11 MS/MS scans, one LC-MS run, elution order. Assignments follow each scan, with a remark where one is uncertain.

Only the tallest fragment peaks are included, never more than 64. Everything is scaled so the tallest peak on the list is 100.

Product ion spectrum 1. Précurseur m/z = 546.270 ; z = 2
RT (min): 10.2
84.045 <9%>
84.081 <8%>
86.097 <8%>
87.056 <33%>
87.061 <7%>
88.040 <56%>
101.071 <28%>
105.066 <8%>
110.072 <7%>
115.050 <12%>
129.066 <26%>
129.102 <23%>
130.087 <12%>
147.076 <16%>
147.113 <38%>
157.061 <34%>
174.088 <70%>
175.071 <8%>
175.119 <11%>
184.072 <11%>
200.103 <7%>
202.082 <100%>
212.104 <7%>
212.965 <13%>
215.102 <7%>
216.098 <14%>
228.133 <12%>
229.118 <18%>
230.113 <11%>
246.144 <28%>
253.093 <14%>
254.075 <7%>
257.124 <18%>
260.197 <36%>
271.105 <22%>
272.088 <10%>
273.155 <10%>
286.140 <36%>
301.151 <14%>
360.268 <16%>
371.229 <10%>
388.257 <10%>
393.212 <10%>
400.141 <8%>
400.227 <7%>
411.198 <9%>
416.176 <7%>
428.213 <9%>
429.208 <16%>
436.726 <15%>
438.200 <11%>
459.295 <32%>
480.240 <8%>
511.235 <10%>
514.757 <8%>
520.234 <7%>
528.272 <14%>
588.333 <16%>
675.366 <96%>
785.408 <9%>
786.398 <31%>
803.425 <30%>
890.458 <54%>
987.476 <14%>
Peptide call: NSSQSEAQLK, 99%
Elemental formula: C43H74N14O19; Cleavages seen: 8 of 9; Peptide ends: one end was not made by the enzyme
Peak assignments: {"y1": 147.113, "y2": 260.197, "y3": 388.257, "y4": 459.295, "y5": 588.333, "y6": 675.366, "y7": 803.425, "y8": 890.458, "b2": 202.082, "y1-H2O": 129.102, "y1-NH3": 130.087, "y3-NH3": 371.229, "y7-H2O": 785.408, "y7-NH3": 786.398, "y7-H2O++": 393.212, "y8-H2O++": 436.726, "y9-H2O++": 480.240, "b2-H2O": 184.072, "b3-H2O": 271.105, "b3-NH3": 272.088, "b4-NH3": 400.141, "a1": 87.056, "a2": 174.088, "internal SS-CO": 147.076, "internal SS-H2O": 157.061, "internal SS": 175.071, "internal AQ": 200.103, "internal SQ": 216.098, "internal QSEA": 416.176, "imm. E-H2O": 84.045, "imm. K-NH3": 84.081, "imm. L/I": 86.097, "imm. Q": 101.071}

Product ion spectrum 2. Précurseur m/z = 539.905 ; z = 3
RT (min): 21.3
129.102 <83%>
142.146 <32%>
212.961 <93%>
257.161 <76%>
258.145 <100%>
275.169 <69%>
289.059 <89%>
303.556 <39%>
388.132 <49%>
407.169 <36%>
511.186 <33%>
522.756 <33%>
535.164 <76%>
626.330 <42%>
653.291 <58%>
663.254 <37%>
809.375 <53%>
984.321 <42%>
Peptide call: HC[Trioxidation]VM[Oxidation]GVTEAHVDQK, 40%
Peak assignments: {"y2": 275.169, "y5": 626.330, "b2": 289.059, "b3": 388.132, "b4": 535.164, "y1-H2O": 129.102, "y2-H2O": 257.161, "y2-NH3": 258.145, "y7-NH3": 809.375, "b12-H2O++": 663.254}

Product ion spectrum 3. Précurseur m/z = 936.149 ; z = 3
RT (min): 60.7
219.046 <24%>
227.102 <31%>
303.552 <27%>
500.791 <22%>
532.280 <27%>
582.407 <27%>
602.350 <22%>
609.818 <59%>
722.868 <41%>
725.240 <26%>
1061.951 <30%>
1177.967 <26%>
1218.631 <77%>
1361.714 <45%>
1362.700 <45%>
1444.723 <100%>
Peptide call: SQSLPHAATVALGGAPEPSALSTSALSER picked at isotope +1, 60%
Peak assignments: {"y12": 1218.631, "y12++": 609.818, "y14": 1444.723, "y14++": 722.868, "b11++": 532.280, "b15": 1361.714, "internal PE": 227.102}

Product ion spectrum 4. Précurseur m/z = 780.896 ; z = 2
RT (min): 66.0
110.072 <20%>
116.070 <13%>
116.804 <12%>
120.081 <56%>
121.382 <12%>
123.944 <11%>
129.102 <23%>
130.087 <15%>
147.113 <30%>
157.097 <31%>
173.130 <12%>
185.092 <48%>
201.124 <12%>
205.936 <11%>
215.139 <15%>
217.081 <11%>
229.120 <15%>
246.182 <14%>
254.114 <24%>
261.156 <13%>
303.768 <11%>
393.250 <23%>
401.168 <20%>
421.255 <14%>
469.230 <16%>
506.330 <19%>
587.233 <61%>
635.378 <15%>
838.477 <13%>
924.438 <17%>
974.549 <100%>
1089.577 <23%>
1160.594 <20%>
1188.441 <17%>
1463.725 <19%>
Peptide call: PSSEADPEIELFVK, 99%
Elemental formula: C70H109N15O25; Cleavages seen: 10 of 13
Peak assignments: {"y1": 147.113, "y2": 246.182, "y3": 393.250, "y4": 506.330, "y5": 635.378, "y8": 974.549, "y9": 1089.577, "y13": 1463.725, "b2": 185.092, "b4": 401.168, "b6": 587.233, "y1-H2O": 129.102, "y1-NH3": 130.087, "b3-H2O": 254.114, "a2": 157.097, "internal SE": 217.081, "internal PEIE": 469.230, "imm. F": 120.081}

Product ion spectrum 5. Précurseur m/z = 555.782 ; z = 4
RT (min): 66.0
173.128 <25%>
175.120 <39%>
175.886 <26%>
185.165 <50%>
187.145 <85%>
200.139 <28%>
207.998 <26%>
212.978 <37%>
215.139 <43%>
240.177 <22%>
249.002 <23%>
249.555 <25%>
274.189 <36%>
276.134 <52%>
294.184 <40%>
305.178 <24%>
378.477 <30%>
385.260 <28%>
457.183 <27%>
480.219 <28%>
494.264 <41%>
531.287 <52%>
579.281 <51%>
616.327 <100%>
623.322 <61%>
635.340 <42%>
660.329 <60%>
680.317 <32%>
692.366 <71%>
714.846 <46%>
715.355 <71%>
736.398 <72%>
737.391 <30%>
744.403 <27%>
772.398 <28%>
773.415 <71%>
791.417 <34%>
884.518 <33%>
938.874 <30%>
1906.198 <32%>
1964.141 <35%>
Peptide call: KETYGLVETFNFRPNEFK picked at isotope +1, 55% / KETYGLVETFNFRPN[Deamidated]EFK, 10%
A deamidated peptide is hard to tell from a heavier isotope of the unmodified one.
Peak assignments (best match): {"y2": 294.184, "y11++": 714.846, "b5": 579.281, "b6": 692.366, "b7": 791.417, "b12++": 715.355, "y6-H2O": 772.398, "b7-H2O": 773.415}

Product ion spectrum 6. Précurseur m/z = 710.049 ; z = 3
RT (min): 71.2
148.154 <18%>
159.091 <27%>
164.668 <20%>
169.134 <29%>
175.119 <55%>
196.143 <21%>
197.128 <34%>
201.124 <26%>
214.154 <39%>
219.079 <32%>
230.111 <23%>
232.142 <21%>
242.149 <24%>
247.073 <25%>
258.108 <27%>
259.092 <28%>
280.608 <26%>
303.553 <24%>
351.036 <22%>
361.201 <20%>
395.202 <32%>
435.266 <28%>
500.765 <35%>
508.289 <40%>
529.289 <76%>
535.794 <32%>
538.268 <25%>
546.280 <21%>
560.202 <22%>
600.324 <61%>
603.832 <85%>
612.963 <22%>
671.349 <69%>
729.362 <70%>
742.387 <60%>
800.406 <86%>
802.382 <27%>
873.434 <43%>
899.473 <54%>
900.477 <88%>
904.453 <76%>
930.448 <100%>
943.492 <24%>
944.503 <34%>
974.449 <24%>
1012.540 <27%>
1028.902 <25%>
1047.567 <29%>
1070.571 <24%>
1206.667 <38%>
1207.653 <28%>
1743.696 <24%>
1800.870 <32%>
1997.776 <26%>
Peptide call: QLAALGHTEPPLVAEAPWAR picked at isotope +1, 90%
Elemental formula: C97H151N27O27; Cleavages seen: 9 of 19
Peak assignments: {"y1": 175.119, "y4": 529.289, "y5": 600.324, "y6": 729.362, "y7": 800.406, "y8": 899.473, "y9": 1012.540, "y11": 1206.667, "y11++": 603.832, "y18++": 943.492, "b2": 242.149, "b9-NH3": 904.453, "b10-H2O++": 500.765, "a2": 214.154, "imm. W": 159.091, "y8 M+1": 900.477}

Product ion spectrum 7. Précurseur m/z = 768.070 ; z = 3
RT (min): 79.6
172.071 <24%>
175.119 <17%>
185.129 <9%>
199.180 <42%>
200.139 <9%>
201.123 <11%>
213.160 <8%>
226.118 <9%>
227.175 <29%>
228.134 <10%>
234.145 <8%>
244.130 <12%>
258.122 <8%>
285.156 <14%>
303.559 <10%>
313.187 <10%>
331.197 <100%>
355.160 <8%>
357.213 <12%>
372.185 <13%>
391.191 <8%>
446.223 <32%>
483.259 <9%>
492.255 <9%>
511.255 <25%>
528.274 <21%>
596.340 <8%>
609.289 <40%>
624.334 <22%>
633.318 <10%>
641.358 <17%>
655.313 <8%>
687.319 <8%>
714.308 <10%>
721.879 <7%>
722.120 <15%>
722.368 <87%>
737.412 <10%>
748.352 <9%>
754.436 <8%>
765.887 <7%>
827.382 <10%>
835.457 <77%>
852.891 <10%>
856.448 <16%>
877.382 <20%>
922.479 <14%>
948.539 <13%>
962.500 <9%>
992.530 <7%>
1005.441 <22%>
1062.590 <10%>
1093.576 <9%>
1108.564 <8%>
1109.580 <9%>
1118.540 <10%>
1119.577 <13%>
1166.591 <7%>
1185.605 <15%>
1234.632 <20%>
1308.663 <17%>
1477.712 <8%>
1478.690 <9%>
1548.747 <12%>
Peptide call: GNISGVLIAGGEN[Deamidated]GNIILYDPSK, 95%
Elemental formula: C101H164N26O35; Cleavages seen: 16 of 22
Peak assignments: {"y2": 234.145, "y3": 331.197, "y4": 446.223, "y5": 609.289, "y6": 722.368, "y7": 835.457, "y8": 948.539, "y9": 1062.590, "y11": 1234.632, "y14": 1477.712, "y15": 1548.747, "b2": 172.071, "b3": 285.156, "b4": 372.185, "b6": 528.274, "b7": 641.358, "b8": 754.436, "y3-H2O": 313.187, "y15-H2O++": 765.887, "b4-NH3": 355.160, "b6-NH3": 511.255, "b7-NH3": 624.334, "b8-NH3": 737.412, "internal IA": 185.129, "internal LI-CO": 199.180, "internal NI-CO": 200.139, "internal IS": 201.123, "internal VL": 213.160, "internal SGV-H2O": 226.118, "internal LI": 227.175, "internal NI": 228.134, "internal SGV": 244.130, "internal ISGV": 357.213}

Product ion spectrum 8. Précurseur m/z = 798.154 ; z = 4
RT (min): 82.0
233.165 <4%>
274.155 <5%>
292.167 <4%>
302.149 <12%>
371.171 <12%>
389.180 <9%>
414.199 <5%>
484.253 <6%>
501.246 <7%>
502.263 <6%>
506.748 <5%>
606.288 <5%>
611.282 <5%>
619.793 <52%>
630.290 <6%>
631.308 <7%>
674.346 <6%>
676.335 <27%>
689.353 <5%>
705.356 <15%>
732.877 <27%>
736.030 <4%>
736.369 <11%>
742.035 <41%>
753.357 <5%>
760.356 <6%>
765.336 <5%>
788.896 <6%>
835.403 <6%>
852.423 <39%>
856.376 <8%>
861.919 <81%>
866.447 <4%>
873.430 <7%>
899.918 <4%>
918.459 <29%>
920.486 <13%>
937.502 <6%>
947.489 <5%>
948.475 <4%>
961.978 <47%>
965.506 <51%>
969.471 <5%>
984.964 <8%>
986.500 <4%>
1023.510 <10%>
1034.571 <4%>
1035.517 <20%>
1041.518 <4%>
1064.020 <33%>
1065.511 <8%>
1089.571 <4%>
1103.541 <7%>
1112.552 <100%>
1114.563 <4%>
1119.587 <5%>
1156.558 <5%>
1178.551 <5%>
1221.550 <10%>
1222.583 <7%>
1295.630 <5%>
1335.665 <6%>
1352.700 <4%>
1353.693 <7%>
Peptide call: YKGQEVFIPGFSIEELLPERPEEYYR picked at isotope +1, 99%
Elemental formula: C149H218N34O44; Cleavages seen: 18 of 25
Peak assignments: {"y3": 501.246, "y4": 630.290, "y6": 856.376, "y7++": 506.748, "y9++": 619.793, "y10++": 676.335, "y11++": 732.877, "y13++": 861.919, "y14++": 918.459, "y15++": 961.978, "y16++": 1035.517, "y17++": 1064.020, "y18++": 1112.552, "y18+++": 742.035, "y23+++": 947.489, "b2": 292.167, "b5": 606.288, "b6": 705.356, "b7": 852.423, "b8": 965.506, "b10": 1119.587, "b12": 1353.693, "y5-H2O++": 371.171, "y9-NH3": 1221.550, "y9-NH3++": 611.282, "y12-NH3++": 788.896, "y18-H2O++": 1103.541, "b2-H2O": 274.155, "b7-NH3": 835.403, "b8-NH3": 948.475, "b12-H2O": 1335.665, "internal PGF": 302.149, "internal PGFS": 389.180, "internal GQEV": 414.199, "internal PGFSI": 502.263, "internal PGFSIE": 631.308}

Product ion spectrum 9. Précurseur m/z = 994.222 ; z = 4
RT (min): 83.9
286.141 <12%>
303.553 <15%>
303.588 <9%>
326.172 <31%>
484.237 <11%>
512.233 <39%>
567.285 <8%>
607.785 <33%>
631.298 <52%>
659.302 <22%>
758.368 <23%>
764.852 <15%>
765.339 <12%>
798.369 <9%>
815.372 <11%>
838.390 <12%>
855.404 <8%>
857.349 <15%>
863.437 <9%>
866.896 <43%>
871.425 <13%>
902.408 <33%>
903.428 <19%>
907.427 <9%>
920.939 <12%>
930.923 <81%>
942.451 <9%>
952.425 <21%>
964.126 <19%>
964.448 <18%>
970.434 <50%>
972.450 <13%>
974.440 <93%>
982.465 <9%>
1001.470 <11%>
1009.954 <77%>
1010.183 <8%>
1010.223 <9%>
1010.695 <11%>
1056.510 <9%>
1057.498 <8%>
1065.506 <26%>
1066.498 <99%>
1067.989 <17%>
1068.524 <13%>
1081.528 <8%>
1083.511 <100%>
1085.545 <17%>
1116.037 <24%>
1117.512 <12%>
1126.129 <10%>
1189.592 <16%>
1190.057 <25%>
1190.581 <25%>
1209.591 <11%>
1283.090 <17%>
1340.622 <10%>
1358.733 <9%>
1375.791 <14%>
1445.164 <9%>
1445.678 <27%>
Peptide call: EGHSISDMLLPLDGEFVLASGAGFGAADAGSRPDC[Propionamide]GPGAR picked at isotope +2, 90%
Elemental formula: C169H263N49O58S2; Cleavages seen: 16 of 39
Peak assignments: {"y6": 631.298, "y12++": 607.785, "y16++": 764.852, "y17++": 838.390, "y18++": 866.896, "y19++": 902.408, "y20++": 930.923, "y21++": 974.440, "y22++": 1009.954, "y23++": 1066.498, "y24++": 1116.037, "y25++": 1189.592, "y27+++": 855.404, "y30++": 1445.164, "y31+++": 1001.470, "b8": 857.349, "b9": 970.434, "b10": 1083.511, "b16++": 871.425, "b17++": 920.939, "b20++": 1056.510, "y9-NH3": 982.465, "y23-H2O++": 1057.498, "b9-H2O": 952.425, "b10-H2O": 1065.506, "internal LDG": 286.141, "internal PLD": 326.172, "internal PLDGE": 512.233, "internal PLDGEF": 659.302, "y30++ M+1": 1445.678}

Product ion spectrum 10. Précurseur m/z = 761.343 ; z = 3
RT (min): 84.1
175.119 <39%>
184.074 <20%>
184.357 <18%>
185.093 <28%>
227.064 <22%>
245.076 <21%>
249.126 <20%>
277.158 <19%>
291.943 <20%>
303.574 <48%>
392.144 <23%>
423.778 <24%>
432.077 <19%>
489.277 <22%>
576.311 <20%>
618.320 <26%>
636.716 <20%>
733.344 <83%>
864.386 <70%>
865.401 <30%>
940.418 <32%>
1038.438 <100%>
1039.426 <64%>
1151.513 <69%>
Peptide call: EDFVTFDYILC[Propionamide]MDESNLR picked at isotope +1, 99%
Elemental formula: C100H149N23O34S2; Cleavages seen: 9 of 17
Peak assignments: {"y1": 175.119, "y4": 489.277, "y5": 618.320, "y6": 733.344, "y7": 864.386, "y8": 1038.438, "y9": 1151.513, "b2": 245.076, "b3": 392.144, "b2-H2O": 227.064}

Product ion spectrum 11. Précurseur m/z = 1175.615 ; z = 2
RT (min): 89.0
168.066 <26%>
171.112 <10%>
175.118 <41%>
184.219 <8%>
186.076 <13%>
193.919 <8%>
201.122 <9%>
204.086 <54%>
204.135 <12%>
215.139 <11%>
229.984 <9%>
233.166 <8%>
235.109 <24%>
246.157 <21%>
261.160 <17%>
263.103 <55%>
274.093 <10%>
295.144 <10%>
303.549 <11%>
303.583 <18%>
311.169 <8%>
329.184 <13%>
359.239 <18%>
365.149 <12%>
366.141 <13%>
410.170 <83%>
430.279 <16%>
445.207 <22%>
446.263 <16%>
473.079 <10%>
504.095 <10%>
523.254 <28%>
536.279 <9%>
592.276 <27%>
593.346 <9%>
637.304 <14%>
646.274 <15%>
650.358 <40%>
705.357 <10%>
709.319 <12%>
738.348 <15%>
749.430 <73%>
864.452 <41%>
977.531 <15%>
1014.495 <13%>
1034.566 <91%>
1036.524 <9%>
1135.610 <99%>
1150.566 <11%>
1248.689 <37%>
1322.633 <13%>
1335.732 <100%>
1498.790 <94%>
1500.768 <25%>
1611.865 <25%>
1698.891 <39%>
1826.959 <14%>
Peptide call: DFFLQSLYSLTGLDVGYAIAR picked at isotope +1, 99%
Elemental formula: C110H165N25O32; Cleavages seen: 19 of 20
Peak assignments: {"y1": 175.118, "y2": 246.157, "y3": 359.239, "y4": 430.279, "y5": 593.346, "y6": 650.358, "y7": 749.430, "y8": 864.452, "y9": 977.531, "y10": 1034.566, "y11": 1135.610, "y12": 1248.689, "y13": 1335.732, "y14": 1498.790, "y15": 1611.865, "y16": 1698.891, "y17": 1826.959, "b2": 263.103, "b3": 410.170, "b4": 523.254, "b6": 738.348, "b8": 1014.495, "a2": 235.109, "internal GL": 171.112, "internal SL": 201.122, "internal LT": 215.139, "internal FL-CO": 233.166, "internal FL": 261.160, "internal FF": 295.144, "internal LQS-H2O": 311.169, "internal LQS": 329.184}

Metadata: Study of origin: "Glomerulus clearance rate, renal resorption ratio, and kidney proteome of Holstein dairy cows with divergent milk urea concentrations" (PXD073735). The material is from Bos taurus. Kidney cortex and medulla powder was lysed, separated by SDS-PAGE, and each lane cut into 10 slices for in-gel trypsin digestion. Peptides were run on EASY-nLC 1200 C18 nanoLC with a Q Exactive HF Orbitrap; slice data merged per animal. Proteins were cut into peptides with trypsin. Instrument | Q Exactive HF.